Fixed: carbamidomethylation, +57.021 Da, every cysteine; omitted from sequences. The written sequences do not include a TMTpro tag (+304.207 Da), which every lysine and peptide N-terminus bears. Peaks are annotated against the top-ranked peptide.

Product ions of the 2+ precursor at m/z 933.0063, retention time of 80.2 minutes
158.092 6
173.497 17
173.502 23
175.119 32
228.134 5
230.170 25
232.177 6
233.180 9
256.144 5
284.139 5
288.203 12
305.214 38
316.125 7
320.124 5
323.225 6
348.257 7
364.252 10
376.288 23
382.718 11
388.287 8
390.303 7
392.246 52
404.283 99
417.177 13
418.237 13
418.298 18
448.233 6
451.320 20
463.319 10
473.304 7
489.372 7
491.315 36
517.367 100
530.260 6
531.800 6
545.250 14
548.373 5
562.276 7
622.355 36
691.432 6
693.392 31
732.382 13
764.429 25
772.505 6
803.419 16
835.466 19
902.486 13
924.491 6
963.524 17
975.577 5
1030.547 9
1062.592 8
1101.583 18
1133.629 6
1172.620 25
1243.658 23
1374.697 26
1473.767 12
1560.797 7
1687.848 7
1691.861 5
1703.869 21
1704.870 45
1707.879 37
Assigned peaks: 175.119: y1 | 288.203: y2 | 448.233: y3 | 562.276: y4 | 732.382: y6 | 803.419: y7 | 902.486: y8 | 1030.547: y9 | 1101.583: y10 | 1172.620: y11 | 1243.658: y12 | 1374.697: y13 | 1473.767: y14 | 392.246: b1 | 491.315: b2 | 622.355: b3 | 693.392: b4 | 764.429: b5 | 835.466: b6 | 963.524: b7 | 1062.592: b8 | 1133.629: b9 | 158.092: y1-NH3 | 545.250: y4-NH3 | 473.304: b2-H2O | 364.252: a1 | 463.319: a2 | 924.491: precursor-NH3²⁺ | 228.134: int QV | 305.214: whole tag
First choice: SVMAAAQVAGLNCLR (very strong)
Elemental formula: C72[13C]7H138N22[15N]2O23S2
Calculated mass: 1863.9984 Da
Precursor mass error: -0.2 ppm
Explained intensity: 48%
From protein: Heat shock 70 kDa protein 4L (Hspa4l, F7F2F3)
Order taken from the database: G10-L11

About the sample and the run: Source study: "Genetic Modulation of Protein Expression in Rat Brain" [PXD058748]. The sample derives from Rattus norvegicus. Experimental condition: material: whole brain. The sample was digested using trypsin. Which instrument and fragmentation? Orbitrap Fusion and HCD.